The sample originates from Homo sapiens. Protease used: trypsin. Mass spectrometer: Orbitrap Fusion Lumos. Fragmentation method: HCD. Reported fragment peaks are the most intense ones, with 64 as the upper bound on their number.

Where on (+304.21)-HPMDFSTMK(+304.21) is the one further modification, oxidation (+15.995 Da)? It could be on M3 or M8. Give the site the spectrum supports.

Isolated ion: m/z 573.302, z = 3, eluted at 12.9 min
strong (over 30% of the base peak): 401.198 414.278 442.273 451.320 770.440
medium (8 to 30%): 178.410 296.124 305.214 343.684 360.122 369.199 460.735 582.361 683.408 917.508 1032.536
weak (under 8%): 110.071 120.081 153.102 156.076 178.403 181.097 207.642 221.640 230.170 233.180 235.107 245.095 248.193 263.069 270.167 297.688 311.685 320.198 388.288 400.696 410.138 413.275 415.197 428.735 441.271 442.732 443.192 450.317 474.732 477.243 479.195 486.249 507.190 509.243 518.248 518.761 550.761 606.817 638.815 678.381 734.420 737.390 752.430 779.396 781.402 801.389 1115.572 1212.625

M3, not M8, is consistent with b4++ at 401.198, y2+ at 582.361 and y4+ at 770.440. The modification is on M3: (+304.21)-HPM(+15.99)DFSTMK(+304.21).

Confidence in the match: 0.99
Fragment ions: 442.273 b1+, 451.320 y1+, 414.278 a1+, 770.440 y4+, 401.198 b4++, 582.361 y2+, 683.408 y3+, 360.122 PM(+15.99)D internal, 343.684 b3++, 1032.536 y6+, 305.214 cleaved tag, 917.508 y5+, 245.095 PM(+15.99) internal, 270.167 b2++, 474.732 b5++, 509.243 b6-H2O++, 120.081 immonium F, 737.390 b4-CH4SO+, 606.817 y8-CH4SO++, 221.640 b1++, 507.190 PM(+15.99)DF internal, 110.071 immonium H, 752.430 y4-H2O+, 263.069 M(+15.99)D internal, 801.389 b4+, 1212.625 y8-CH4SO+, 638.815 y8++, 518.248 b6++, 410.138 M(+15.99)DF internal, 1115.572 y7-CH4SO+, 235.107 FS internal